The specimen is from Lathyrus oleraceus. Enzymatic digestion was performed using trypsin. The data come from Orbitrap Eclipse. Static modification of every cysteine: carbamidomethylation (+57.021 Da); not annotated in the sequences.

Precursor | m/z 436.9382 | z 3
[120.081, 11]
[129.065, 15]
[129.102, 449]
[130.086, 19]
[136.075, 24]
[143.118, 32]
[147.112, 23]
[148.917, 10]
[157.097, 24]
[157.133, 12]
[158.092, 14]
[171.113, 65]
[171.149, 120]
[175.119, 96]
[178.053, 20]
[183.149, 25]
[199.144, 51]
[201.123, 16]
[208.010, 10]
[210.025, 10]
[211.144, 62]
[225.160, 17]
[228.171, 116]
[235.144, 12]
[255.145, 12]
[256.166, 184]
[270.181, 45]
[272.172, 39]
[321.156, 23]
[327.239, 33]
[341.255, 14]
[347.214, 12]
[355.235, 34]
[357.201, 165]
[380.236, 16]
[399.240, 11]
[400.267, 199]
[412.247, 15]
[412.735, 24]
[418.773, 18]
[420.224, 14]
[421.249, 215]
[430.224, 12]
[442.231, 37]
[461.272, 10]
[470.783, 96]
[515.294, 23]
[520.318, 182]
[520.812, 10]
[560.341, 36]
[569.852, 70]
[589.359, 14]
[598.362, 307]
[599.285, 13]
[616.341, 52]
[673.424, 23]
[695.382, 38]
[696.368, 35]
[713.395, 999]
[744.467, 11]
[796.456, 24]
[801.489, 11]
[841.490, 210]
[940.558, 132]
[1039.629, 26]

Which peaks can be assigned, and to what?
129.102 internal GV-CO, 143.118 a2, 157.097 internal GV, 158.092 y1-NH3, 171.113 b2, 171.149 internal VV-CO, 175.119 y1, 199.144 internal VV, 228.171 internal VK, 255.145 y2-NH3, 256.166 internal GVV, 270.181 b3, 272.172 y2, 327.239 internal VVK, 347.214 y9³⁺, 355.235 internal GVVV, 357.201 y6²⁺, 380.236 y10³⁺, 400.267 y3, 412.247 y7-H2O²⁺, 412.735 y7-NH3²⁺, 421.249 y7²⁺, 442.231 internal KPTD, 470.783 y8²⁺, 515.294 y4, 520.318 y9²⁺, 569.852 y10²⁺, 589.359 y11-H2O²⁺, 598.362 y11²⁺, 616.341 y5, 695.382 y6-H2O, 696.368 y6-NH3, 713.395 y6, 841.490 y7, 940.558 y8, 1039.629 y9

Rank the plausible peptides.
1. LGVVVKPTDKPR: very strong, 99%